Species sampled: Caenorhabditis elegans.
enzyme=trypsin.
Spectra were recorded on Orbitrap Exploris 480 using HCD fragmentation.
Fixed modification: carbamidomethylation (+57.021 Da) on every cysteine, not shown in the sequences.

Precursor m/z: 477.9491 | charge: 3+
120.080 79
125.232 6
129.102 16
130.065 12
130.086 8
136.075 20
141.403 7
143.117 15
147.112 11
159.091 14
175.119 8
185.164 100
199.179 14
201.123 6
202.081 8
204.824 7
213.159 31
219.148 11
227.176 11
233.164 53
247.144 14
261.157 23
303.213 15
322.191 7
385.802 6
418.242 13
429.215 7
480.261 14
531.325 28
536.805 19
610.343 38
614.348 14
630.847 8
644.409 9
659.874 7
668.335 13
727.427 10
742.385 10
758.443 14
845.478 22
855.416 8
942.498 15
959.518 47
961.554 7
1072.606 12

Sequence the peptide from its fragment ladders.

Neutral mass 1430.825 Da (precursor m/z 477.9491, 3+).

y fragments, read from the C-terminus, starting with one water and one proton (19.018):
y1 147.112: +128.094 = K
y2 303.213: +156.101 = R
y3 418.242: +115.029 = D
y4 531.325: +113.083 = L/I
y5 644.409: +113.084 = L/I
y6 758.443: +114.034 = N
y7 845.478: +87.035 = S
y8 959.518: +114.040 = N
y9 1072.606: +113.088 = L/I
Subtract the last y ion from the whole peptide (MH+): 359.23 = residues left unassigned

The steps fix <gap 359.23>LNSNLLDRK, where a mass stands for residues that they leave open. Mass does not tell L from I, so L stands for either.

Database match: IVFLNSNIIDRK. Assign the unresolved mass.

359.23: IVF, 359.221 by calculation
Whole peptide: calculated 1430.825 Da, measured 1430.825.

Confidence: near certain
Assignments:
120.080,Imm-F
129.102,y1-H2O
130.086,y1-NH3
147.112,y1
185.164,a2
199.179,int II-CO
202.081,int NS
213.159,b2
219.148,int VF-CO
227.176,int II
233.164,int FL-CO
247.144,int VF
261.157,int FL
303.213,y2
418.242,y3
480.261,y8++
531.325,y4
536.805,y9++
610.343,y10++
644.409,y5
659.874,y11++
758.443,y6
845.478,y7
942.498,y8-NH3
959.518,y8
1072.606,y9